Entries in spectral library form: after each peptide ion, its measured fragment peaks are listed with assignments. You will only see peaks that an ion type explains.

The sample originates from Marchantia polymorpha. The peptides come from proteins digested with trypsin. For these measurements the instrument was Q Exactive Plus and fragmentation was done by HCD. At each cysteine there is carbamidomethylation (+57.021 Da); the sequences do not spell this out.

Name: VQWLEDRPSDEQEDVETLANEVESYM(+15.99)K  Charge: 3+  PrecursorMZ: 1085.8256
101.071 108 imm(Q)
136.075 110 imm(Y)
159.091 167 imm(W)
211.107 201 b2-NH3
228.133 999 b2
294.147 220 y2
414.213 360 b3
457.208 205 y3
480.243 121 y4-CH4SO
544.240 433 y4
673.279 296 y5
772.350 261 y6
855.868 144 b14-NH3 2+
864.374 445 b14 2+
901.386 130 y7
913.906 191 b15 2+
927.464 274 b7
951.434 189 y8-CH4SO
1015.434 457 y8
1019.952 221 b17-H2O 2+
1022.474 239 y9-CH4SO
1028.955 105 b17 2+
1199.544 258 y10
1300.600 296 y11
1514.643 174 y25 2+
Confidence: 0.99

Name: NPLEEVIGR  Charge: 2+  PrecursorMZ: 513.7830
102.055 61 imm(E)
175.118 128 y1
183.149 217 PL-CO internal
184.107 125 a2
195.076 100 b2-NH3
211.144 106 PL internal
212.102 157 b2
215.139 52 LE-CO internal
232.140 188 y2
243.133 52 LE internal
307.176 99 b3-H2O
308.159 240 b3-NH3
325.186 168 b3
345.223 226 y3
444.292 305 y4
447.755 53 y8-H2O 2+
456.760 354 y8 2+
505.270 48 p-NH3 2+
555.324 57 y5-H2O
573.334 458 y5
684.366 237 y6-H2O
702.376 999 y6
815.460 420 y7
912.512 48 y8
Confidence: 0.99

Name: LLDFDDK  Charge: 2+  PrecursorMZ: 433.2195
120.081 999 imm(F)
129.102 277 y1-H2O
130.086 206 y1-NH3
147.113 417 y1
199.180 960 a2
227.175 176 b2
235.107 243 DF-CO internal
262.139 507 y2
263.102 130 DF internal
377.166 259 y3
378.128 124 DFD internal
493.156 61 DFDD internal
524.233 323 y4
639.260 833 y5
752.344 417 y6
Confidence: 0.99

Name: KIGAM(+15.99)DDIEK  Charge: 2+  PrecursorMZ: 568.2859
129.102 999 y1-H2O
130.086 126 y1-NH3
147.113 217 y1
258.144 85 y2-H2O
276.156 65 y2
389.239 65 y3
747.333 76 b7
830.385 179 y8-CH4SO
894.386 272 y8
943.471 74 y9-CH4SO
989.465 62 b9
1007.465 113 y9
Confidence: 0.99

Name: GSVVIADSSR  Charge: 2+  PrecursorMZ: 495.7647
117.066 27 a2
127.050 25 b2-H2O
145.061 51 b2
158.092 37 y1-NH3
171.149 104 VV-CO internal
175.119 153 y1
185.165 124 VI-CO internal
199.144 61 VV internal
213.160 57 VI internal
216.134 32 a3
226.118 646 b3-H2O
244.129 432 b3
315.202 117 a4
332.154 24 y3-NH3
343.197 179 b4
349.183 320 y3
464.210 183 y4
535.246 699 y5
648.330 999 y6
747.399 523 y7
846.464 45 y8
Confidence: 0.99